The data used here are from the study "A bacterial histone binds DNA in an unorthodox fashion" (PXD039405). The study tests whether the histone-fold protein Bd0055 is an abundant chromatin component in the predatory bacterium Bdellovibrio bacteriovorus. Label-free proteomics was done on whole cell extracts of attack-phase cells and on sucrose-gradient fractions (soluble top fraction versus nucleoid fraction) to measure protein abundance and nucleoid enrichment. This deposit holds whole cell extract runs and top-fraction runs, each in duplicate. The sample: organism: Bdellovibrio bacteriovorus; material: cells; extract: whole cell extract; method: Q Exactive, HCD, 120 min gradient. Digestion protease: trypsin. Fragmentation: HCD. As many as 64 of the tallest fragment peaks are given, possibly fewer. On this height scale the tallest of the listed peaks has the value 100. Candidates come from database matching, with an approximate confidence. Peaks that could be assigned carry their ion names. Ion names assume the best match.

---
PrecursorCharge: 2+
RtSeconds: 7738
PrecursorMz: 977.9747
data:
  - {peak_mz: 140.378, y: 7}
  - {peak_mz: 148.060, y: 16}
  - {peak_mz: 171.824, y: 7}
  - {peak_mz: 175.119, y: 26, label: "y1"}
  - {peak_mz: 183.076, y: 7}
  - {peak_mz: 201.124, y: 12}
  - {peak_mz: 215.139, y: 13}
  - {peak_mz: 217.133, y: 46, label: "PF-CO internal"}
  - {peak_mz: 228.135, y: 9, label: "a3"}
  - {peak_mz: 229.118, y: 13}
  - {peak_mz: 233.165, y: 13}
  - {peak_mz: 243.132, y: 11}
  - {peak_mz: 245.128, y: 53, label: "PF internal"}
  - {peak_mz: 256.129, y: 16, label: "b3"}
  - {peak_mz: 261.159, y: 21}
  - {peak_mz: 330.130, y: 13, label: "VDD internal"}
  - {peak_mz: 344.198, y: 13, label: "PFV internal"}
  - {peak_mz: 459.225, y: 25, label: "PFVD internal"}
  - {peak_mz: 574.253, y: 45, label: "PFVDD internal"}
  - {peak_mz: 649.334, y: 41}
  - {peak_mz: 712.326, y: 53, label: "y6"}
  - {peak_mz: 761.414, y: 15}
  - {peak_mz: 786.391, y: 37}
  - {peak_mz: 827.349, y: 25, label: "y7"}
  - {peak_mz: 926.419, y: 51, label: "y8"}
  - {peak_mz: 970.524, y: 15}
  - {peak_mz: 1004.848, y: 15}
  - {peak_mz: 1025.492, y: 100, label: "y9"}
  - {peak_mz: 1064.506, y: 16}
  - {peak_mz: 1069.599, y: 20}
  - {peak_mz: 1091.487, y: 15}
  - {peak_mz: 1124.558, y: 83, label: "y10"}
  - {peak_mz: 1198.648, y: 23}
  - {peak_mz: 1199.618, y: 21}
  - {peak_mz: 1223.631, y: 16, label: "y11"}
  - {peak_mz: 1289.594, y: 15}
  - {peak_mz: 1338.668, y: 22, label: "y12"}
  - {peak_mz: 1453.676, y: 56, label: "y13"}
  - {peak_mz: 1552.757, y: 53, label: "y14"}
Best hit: SAPFVDDVVVVDSFSTDR
Posterior probability: 99%
Runners-up: none
PTMs: none
Chemical formula: C86H131N21O31
Calculated mass: 1953.9320 Da
Explained intensity: 67%
Bond coverage: 11 of 17
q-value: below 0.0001
Protein: Putative glycosyl transferase (Bd1739, Q6MM99)
Residues: 53-70
Measured neutral mass: 1953.935 Da
Order taken from the database: S1-P3, S13-D17